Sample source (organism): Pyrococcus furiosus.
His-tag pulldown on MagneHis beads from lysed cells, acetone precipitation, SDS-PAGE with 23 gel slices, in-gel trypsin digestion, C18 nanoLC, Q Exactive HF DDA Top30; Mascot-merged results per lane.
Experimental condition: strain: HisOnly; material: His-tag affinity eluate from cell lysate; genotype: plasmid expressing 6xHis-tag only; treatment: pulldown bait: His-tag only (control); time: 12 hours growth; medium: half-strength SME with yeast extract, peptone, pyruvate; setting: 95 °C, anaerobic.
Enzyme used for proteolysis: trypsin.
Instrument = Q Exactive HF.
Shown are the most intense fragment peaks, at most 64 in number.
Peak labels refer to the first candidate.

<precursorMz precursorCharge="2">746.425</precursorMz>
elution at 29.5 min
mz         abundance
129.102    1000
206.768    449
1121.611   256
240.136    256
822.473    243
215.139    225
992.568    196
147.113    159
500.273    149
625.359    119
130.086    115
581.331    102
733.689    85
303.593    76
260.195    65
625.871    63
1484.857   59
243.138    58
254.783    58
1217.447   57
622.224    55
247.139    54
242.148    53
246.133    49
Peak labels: 147.113 y1+ | 260.195 y2+ | 581.331 y5+ | 822.473 y7+ | 992.568 y9+ | 1121.611 y10+ | 625.359 y11++ | 243.138 b2+ | 500.273 b4+ | 129.102 y1-H2O+ | 130.086 y1-NH3+ | 215.139 a2+ | 242.148 internal IQ
Leading candidate: LEKEGIIQGYTIK 0.99
Matched intensity: 68%
Bonds covered: 7 of 12
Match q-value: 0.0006
Measured neutral mass: 1490.835 Da
Order not fixed by the main ion series: L1-E2, G5-I6, I7-Q8, G9-T11